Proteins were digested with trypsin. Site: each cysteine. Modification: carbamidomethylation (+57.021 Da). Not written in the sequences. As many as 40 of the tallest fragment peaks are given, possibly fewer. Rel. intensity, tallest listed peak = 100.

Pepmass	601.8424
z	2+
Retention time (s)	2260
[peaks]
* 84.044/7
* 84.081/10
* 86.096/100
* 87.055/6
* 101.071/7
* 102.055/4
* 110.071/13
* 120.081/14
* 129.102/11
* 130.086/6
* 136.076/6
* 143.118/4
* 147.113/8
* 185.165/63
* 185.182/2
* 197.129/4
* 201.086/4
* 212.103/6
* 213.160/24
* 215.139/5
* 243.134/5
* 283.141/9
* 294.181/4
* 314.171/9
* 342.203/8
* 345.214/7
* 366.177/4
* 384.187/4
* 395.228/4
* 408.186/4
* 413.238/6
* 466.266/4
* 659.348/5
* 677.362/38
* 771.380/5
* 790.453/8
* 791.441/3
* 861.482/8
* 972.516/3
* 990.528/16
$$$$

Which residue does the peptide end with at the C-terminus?
Lysine, K.

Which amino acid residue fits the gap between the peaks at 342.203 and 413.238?
Taking the difference yields 71.035, in agreement with alanine (A), residue mass 71.037.

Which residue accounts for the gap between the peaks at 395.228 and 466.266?
Taking the difference yields 71.038, in agreement with alanine (A), residue mass 71.037.

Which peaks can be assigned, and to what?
{"147.11": "y1 +K", "294.18": "y2 +F", "395.23": "y3 +T", "466.27": "y4 +A", "677.36": "y6 +PN", "861.48": "y8 +AL", "990.53": "y9 +E", "213.16": "b2 +VI", "342.20": "b3 +E", "413.24": "b4 +A", "129.10": "y1-H2O", "130.09": "y1-NH3", "659.35": "y6-H2O", "972.52": "y9-H2O", "185.17": "a2", "201.09": "int EA", "212.10": "int PN", "215.14": "int IE-CO", "243.13": "int IE", "283.14": "int PNA", "314.17": "int IEA", "384.19": "int PNAT", "84.04": "E-H2O immonium", "84.08": "K-NH3 immonium", "86.10": "L/I immonium", "87.06": "N immonium", "102.06": "E immonium", "120.08": "F immonium"}

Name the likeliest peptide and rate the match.
VIEALPNATFK (prob. 0.99)

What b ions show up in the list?
b2, b3 and b4.